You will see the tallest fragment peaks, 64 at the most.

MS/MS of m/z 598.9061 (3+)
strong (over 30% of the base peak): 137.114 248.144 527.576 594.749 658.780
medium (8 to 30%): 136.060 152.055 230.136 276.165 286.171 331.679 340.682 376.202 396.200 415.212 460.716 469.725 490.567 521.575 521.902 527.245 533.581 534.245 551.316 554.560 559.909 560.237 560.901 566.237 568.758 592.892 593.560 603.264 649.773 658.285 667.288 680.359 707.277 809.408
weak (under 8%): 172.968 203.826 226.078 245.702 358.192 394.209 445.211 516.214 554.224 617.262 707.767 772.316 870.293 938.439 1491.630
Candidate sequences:
- EK(+8)QS(ph)S(ph)EEEEK(+8)ETR(+10)	very high, 99%
Molecular formula: C45[13C]18H107N11[15N]8O36P2
Precursor error: -0.2 ppm
Share of listed intensity explained: 33%
Backbone bonds with an ion: 8 of 12
Source protein: Zinc transporter SLC39A7 (SLC39A7, Q92504)
Organism: Homo sapiens
Neutral mass: 1793.696 Da
Order taken from the database: E1-Q3, T12-R13
Fragment matches: {"b2-H2O": 248.14, "y4 2+": 276.17, "y2": 286.17, "y5-H2O 2+": 331.68, "y5 2+": 340.68, "b3-H2O": 376.20, "b3": 394.21, "y6-H2O 2+": 396.20, "y3": 415.21, "y7-H2O 2+": 460.72, "y7 2+": 469.73, "y8 2+": 534.25, "y4": 551.32, "prec-H3PO4 3+": 566.24, "y9-H3PO4 2+": 568.76, "prec-H2O 3+": 592.89, "y5": 680.36, "y6": 809.41, "y7": 938.44}

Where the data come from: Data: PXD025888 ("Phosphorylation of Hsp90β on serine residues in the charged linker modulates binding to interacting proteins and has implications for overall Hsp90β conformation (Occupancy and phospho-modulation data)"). The sample material stems from Homo sapiens. Data acquired on Orbitrap Fusion.